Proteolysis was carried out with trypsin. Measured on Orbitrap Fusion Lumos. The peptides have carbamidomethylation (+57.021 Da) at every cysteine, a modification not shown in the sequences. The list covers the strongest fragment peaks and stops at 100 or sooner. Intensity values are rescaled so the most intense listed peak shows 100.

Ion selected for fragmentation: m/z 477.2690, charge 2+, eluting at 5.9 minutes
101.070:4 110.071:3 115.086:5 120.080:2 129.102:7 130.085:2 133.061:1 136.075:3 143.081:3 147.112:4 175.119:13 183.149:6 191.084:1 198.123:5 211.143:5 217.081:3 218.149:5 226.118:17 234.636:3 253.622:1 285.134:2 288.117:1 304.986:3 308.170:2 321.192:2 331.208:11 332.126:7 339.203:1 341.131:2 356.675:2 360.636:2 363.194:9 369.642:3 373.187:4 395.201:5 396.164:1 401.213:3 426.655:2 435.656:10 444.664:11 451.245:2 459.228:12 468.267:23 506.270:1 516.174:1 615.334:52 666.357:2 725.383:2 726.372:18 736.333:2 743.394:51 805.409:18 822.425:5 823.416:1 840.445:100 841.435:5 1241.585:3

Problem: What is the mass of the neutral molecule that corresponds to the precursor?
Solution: 952.523 Da, from (m/z − 1.00728) × 2.

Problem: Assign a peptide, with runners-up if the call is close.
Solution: {"LPQFHGVR": "very strong"}

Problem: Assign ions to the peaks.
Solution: 840.445: y7 | 615.334: y5 | 743.394: y6 | 468.267: y4 | 726.372: y6-NH3 | 226.118: internal-PQ | 175.119: y1 | 331.208: y3 | 183.149: a2 | 198.123: internal-PQ-CO | 211.143: b2 | 373.187: internal-PQF | 101.070: Imm-Q | 110.071: Imm-H | 234.636: y4++ | 120.080: Imm-F | 308.170: y5++ | 321.192: b3-H2O | 451.245: y4-NH3 | 285.134: internal-FH | 339.203: b3 | 823.416: y7-NH3

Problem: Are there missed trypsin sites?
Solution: None present.

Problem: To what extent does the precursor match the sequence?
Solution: The calculated m/z comes out at 477.2694, for an error of -0.9 ppm.

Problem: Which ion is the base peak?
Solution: It is y7 at m/z 840.445: the last 7 residues (PQFHGVR), charge 1+.